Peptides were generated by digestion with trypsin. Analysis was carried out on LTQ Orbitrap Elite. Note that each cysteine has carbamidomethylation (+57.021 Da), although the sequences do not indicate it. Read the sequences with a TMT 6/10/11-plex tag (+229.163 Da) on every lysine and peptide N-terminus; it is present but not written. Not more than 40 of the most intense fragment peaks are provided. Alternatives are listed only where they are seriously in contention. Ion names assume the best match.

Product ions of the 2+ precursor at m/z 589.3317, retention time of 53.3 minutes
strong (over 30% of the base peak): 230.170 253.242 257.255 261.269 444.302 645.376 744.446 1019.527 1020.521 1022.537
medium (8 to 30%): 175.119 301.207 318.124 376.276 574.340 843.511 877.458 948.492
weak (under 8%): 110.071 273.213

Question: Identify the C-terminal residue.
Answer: Arginine, written R.

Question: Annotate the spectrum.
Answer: y1 = 175.119; y8 = 877.458; b1 = 301.207; b4 = 574.340; b5 = 645.376; b6 = 744.446; b7 = 843.511; y2-NH3 = 318.124; a1 = 273.213; intact tag = 230.170

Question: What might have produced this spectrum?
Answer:
1. ATTAAVVCR | 99%

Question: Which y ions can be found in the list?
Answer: y1 and y8.